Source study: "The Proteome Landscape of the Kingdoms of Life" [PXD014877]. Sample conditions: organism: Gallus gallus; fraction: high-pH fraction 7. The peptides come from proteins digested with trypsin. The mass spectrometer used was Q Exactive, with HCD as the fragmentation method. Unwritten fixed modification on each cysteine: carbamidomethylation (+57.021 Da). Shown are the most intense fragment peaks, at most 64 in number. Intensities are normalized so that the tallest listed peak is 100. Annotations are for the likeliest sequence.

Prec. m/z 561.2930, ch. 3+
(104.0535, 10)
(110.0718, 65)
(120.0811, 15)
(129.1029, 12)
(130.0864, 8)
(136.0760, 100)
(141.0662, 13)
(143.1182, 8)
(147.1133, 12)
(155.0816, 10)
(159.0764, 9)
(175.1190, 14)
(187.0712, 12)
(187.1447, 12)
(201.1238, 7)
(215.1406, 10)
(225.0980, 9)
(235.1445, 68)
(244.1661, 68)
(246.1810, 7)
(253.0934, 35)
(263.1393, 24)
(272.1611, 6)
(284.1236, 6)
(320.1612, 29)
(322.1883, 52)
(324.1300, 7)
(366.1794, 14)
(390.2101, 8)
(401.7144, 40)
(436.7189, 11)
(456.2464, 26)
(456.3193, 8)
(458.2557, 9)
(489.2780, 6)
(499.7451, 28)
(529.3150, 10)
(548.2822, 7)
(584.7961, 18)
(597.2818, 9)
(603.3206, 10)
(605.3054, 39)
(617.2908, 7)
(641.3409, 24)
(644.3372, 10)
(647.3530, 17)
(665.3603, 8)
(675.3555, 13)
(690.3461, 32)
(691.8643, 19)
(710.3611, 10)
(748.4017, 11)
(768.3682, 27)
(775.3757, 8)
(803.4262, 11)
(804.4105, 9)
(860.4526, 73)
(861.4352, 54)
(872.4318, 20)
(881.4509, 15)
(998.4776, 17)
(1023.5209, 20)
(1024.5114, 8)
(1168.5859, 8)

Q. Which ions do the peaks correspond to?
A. 110.0718 immonium H, 159.0764 a2, 175.1190 y1, 187.0712 b2, 272.1611 a3, 324.1300 internal HGE, 390.2101 y3, 489.2780 y4, 499.7451 y8++, 584.7961 y10++, 641.3409 y11++, 675.3555 y5, 690.3461 b13++, 691.8643 y12++, 748.4017 y13++, 804.4105 y6, 860.4526 b9-H2O, 861.4352 y7, 998.4776 y8, 1168.5859 y10

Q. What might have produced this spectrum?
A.
#1 ADLTIGLHGEWVSQR, 99%
Looks chimeric with: VYGISFPDPK, 2+, precursor 561.80. Ions: 147.1133 y1, 244.1661 y2, 263.1393 b2, 320.1612 b3, 456.2464 y4, 803.4262 y7, 1023.5209 y9